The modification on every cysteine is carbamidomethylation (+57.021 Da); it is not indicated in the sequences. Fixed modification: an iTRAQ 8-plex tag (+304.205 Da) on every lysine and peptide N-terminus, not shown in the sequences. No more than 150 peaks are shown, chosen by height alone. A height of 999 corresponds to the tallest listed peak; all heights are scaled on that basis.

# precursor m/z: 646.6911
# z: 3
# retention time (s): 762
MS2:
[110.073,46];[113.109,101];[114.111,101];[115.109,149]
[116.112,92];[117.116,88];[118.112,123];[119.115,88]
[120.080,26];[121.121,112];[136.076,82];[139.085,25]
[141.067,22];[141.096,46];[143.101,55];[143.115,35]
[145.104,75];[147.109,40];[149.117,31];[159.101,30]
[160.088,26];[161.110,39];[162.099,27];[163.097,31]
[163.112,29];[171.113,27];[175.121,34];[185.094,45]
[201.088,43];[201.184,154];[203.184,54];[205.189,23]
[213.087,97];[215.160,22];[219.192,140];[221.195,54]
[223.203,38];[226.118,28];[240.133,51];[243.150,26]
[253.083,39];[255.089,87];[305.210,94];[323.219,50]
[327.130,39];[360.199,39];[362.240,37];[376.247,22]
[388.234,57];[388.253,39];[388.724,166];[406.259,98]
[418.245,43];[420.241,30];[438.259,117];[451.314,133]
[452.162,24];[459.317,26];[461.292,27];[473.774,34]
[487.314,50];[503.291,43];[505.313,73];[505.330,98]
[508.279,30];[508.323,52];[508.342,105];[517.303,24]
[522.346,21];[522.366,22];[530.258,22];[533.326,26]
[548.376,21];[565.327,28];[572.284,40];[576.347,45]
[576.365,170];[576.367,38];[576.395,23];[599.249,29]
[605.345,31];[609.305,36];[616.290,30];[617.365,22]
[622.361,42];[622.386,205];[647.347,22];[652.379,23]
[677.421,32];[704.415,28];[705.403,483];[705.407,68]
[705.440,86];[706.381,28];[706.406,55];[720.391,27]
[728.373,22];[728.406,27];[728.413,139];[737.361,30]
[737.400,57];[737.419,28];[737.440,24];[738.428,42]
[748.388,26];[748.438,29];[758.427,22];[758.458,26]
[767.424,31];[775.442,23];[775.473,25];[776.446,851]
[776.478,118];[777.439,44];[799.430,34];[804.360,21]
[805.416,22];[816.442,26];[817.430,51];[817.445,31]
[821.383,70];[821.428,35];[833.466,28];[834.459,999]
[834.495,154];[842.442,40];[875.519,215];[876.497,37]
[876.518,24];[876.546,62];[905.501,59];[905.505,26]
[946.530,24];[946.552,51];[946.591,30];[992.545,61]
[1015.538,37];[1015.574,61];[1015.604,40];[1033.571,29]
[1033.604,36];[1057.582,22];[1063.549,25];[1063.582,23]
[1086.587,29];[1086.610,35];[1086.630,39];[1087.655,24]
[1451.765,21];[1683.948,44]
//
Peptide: TVAEAVASAPDNGK - probable, 90%
PTMs: only the fixed ones
Calculated mass: 1937.0679 Da
Error: -8.5 ppm
Explained intensity: 47%
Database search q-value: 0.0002
Protein: Pectinesterase (Ahy_A05g025042, A0A445D7V0)
Protein positions: 253-266
Taxon: Arachis hypogaea
Fragment assignments: reporter ion (113.109), reporter ion (114.111), reporter ion (115.109), reporter ion (116.112), reporter ion (117.116), reporter ion (118.112), reporter ion (119.115), reporter ion (121.121), internal VA (171.113), internal PD-CO (185.094), internal AE (201.088), internal PD (213.087), internal PDN (327.130), y4-H2O^2 (360.199), b1 (406.259), y1 (451.314), b2-H2O (487.314), b2 (505.330), y2 (508.342), a3 (548.376), b3 (576.367), y3-NH3 (605.345), y3 (622.386), b4 (705.407), b4 isotope (706.406), y4-NH3 (720.391), y4 (737.400), b5-H2O (758.427), b5 (776.446), y5-H2O (816.442), y5-NH3 (817.430), y5 (834.459), b6 (875.519), b6 isotope (876.518), y6 (905.501), b7 (946.552), y7 (992.545), b8-H2O (1015.574), b8 (1033.571), y8 (1063.582), b9-H2O (1086.610)

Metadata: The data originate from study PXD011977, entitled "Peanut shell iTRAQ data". The sample was sourced from Arachis hypogaea. Conditions of this sample: run type: fraction series; material: shell; extract: high-pH reversed-phase peptide fraction; itraq channels: mixed treatment conditions. Proteins were digested with trypsin. The peptides were measured on TripleTOF 5600.